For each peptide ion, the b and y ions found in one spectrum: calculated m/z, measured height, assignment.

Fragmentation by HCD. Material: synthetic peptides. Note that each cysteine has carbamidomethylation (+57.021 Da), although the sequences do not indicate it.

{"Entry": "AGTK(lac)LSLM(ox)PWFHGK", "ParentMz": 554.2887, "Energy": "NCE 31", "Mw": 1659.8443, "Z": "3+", "mzs": [129.066, 147.113, 204.134, 230.114, 244.634, 315.676, 341.193, 372.219, 386.200, 430.230, 445.736, 459.718, 488.262, 516.260, 543.314, 559.776, 587.302, 616.318, 630.346, 674.341, 729.366, 743.430, 771.394, 795.411, 890.465, 918.429, 1031.513, 1118.545, 1173.597, 1231.629], "intensities": [14, 10, 14, 8, 1, 1, 35, 2, 29, 5, 1, 9, 21, 2, 5, 4, 2, 5, 9, 11, 1, 7, 100, 2, 2, 8, 1, 5, 1, 2], "annotation": ["b2", "y1", "y2", "b3", "y4(2+)", "b6(2+)", "y3", "b7(2+)", "y6(2+)", "b4", "b8(2+)", "y7(2+)", "y4", "y8(2+)", "b5", "y9(2+)", "b10(2+)", "y10(2+)", "b6", "y5", "b12(2+)", "b7", "y6", "y13(2+)", "b8", "y7", "y8", "y9", "b10", "y10"]}

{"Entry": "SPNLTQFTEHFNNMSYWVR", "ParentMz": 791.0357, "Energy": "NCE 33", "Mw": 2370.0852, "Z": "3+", "mzs": [175.119, 185.092, 274.187, 299.135, 412.219, 460.267, 478.226, 513.267, 623.330, 677.311, 710.362, 741.833, 792.357, 841.403, 865.891, 929.920, 955.445, 980.444, 1036.986, 1069.488, 1094.007, 1216.557, 1353.616, 1482.658, 1583.706, 1730.774], "intensities": [62, 64, 11, 49, 15, 25, 7, 10, 21, 29, 52, 7, 18, 26, 29, 10, 38, 69, 12, 94, 21, 100, 55, 30, 24, 9], "annotation": ["y1", "b2", "y2", "b3", "b4", "y3", "y7(2+)", "b5", "y4", "y10(2+)", "y5", "y11(2+)", "y12(2+)", "y6", "y13(2+)", "y14(2+)", "y7", "y15(2+)", "y16(2+)", "y8", "y17(2+)", "y9", "y10", "y11", "y12", "y13"]}

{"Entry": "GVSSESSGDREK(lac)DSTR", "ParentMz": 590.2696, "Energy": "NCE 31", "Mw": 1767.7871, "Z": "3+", "mzs": [157.097, 175.119, 244.129, 276.167, 331.161, 363.199, 460.204, 482.246, 547.236, 568.271, 611.787, 634.268, 646.292, 655.303, 678.342, 719.824, 763.340, 797.845, 806.316, 806.856, 963.485, 1222.566], "intensities": [27, 51, 10, 6, 2, 15, 19, 3, 2, 9, 3, 1, 1, 30, 1, 24, 25, 5, 1, 100, 1, 1], "annotation": ["b2", "y1", "b3", "y2", "b4", "y3", "b5", "y7(2+)", "b6", "y9(2+)", "y10(2+)", "b7", "b12(2+)", "y11(2+)", "y5", "y12(2+)", "y13(2+)", "b15(2+)", "b9", "y14(2+)", "y7", "y10"]}

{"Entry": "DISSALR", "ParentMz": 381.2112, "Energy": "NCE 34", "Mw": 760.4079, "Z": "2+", "mzs": [175.119, 229.118, 288.203, 316.150, 359.240, 446.272, 533.304], "intensities": [40, 5, 3, 1, 6, 12, 100], "annotation": ["y1", "b2", "y2", "b3", "y3", "y4", "y5"]}

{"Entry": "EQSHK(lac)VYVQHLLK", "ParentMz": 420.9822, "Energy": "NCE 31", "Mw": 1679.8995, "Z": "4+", "mzs": [147.113, 187.144, 255.674, 258.108, 260.197, 300.848, 341.661, 369.237, 373.281, 391.196, 391.196, 400.576, 446.263, 450.769, 475.273, 482.199, 500.303, 510.340, 512.272, 517.960, 522.261, 600.361, 638.398, 682.315, 737.467, 781.384, 900.530, 944.447, 999.599, 1043.516], "intensities": [100, 8, 9, 3, 30, 5, 1, 49, 38, 13, 13, 9, 23, 87, 85, 4, 27, 61, 44, 2, 1, 17, 71, 2, 32, 2, 20, 2, 2, 1], "annotation": ["y1", "y3(2+)", "y4(2+)", "b2", "y2", "y7(3+)", "b5(2+)", "y6(2+)", "y3", "b6(2+)", "b9(3+)", "y9(3+)", "y10(3+)", "y7(2+)", "y11(3+)", "b4", "y8(2+)", "y4", "b12(3+)", "y12(3+)", "b8(2+)", "y9(2+)", "y5", "b5", "y6", "b6", "y7", "b7", "y8", "b8"]}

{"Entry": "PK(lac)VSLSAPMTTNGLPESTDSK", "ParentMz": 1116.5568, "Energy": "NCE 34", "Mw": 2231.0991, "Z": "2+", "mzs": [147.113, 234.145, 298.176, 397.245, 450.219, 484.277, 537.251, 763.347, 933.452, 1477.684, 1548.721], "intensities": [4, 7, 75, 43, 6, 14, 7, 100, 11, 31, 7], "annotation": ["y1", "y2", "b2", "b3", "y4", "b4", "y5", "y7", "y9", "y14", "y15"]}